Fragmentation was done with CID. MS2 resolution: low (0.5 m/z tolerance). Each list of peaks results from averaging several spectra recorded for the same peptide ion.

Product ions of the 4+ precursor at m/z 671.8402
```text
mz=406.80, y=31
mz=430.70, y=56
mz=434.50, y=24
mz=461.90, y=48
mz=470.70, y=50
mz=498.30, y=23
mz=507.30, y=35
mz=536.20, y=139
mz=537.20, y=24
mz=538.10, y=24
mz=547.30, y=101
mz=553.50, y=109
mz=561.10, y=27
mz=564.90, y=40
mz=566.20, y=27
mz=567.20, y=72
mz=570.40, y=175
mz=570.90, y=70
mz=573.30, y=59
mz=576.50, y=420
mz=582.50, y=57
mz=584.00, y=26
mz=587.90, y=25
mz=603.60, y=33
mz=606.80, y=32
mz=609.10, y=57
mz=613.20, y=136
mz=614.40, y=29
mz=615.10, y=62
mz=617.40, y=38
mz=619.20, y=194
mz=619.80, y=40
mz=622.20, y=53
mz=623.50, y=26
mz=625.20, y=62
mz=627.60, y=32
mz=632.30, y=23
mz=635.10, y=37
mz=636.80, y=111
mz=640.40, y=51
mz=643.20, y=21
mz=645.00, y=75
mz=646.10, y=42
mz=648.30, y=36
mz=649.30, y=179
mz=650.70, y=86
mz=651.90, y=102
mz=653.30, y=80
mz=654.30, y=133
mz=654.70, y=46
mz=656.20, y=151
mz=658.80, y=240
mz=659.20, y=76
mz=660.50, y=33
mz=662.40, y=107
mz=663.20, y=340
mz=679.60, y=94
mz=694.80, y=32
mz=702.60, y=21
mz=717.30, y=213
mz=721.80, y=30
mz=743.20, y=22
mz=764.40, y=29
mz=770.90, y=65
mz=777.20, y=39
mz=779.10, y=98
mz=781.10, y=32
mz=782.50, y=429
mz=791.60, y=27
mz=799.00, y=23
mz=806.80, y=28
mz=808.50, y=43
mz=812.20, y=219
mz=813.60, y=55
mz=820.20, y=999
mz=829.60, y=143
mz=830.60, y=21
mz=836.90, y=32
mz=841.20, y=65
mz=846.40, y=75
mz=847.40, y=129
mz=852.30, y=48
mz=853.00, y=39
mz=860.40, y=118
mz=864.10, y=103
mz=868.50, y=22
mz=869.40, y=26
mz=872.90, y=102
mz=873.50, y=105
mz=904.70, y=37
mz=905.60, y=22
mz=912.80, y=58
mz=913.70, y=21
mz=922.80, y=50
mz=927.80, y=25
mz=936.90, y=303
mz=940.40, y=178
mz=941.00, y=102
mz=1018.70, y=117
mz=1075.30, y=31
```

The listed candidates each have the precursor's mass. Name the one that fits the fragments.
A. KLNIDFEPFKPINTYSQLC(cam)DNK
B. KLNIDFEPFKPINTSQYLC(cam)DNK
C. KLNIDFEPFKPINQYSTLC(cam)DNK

B (KLNIDFEPFKPINTSQYLC(cam)DNK).

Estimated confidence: 0.99
Fragment matches: y4 at 536.20, y4 13C at 537.20, y5 at 649.30, b17+++ at 679.60, b13++ at 779.10, y6 at 812.20, b14++ at 829.60, b7 at 860.40, b15++ at 872.90, b16++ at 936.90, y7 at 940.40, b17++ at 1018.70